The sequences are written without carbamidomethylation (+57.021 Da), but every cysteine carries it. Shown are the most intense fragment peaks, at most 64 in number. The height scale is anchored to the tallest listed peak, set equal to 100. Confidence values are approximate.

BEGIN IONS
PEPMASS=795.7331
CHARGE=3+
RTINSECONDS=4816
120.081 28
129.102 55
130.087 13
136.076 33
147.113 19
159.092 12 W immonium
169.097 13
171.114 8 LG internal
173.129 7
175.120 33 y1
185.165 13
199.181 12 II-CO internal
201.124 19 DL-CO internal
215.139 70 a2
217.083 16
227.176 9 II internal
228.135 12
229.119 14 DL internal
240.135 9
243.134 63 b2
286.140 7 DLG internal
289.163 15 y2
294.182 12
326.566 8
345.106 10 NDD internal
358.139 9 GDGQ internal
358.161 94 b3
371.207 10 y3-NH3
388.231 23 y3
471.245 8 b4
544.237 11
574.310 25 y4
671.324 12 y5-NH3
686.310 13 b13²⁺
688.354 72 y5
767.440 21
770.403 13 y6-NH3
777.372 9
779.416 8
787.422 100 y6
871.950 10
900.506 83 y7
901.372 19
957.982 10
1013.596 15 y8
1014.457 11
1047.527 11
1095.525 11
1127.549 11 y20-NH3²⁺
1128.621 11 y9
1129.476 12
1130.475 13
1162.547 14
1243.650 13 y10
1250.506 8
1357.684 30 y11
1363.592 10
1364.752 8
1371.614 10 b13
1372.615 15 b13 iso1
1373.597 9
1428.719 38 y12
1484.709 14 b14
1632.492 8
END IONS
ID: LEDLGDGQKANDDIIVNWVNR via the M+1 peak
ID confidence: 0.90
Other contenders: n/a
Molecular formula: C102H162N30O36; Calculated monoisotopic mass: 2383.1768 Da; Cleavages seen: 15 of 20; Protein match: Plastin-3 (PLS3, P13797); Species: Homo sapiens; Observed mass: 2384.177 Da (M+1 peak); Residues whose order the peaks leave open: L1-E2, G5-K9

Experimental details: Species of origin: Homo sapiens. Conditions of this sample: clinical group: histologically normal; time: fetal; material: liver; extract: basic reversed-phase peptide fractionation; method: basic reversed-phase fractionation, LTQ Orbitrap Elite; fraction: 09. Frag. method: HCD.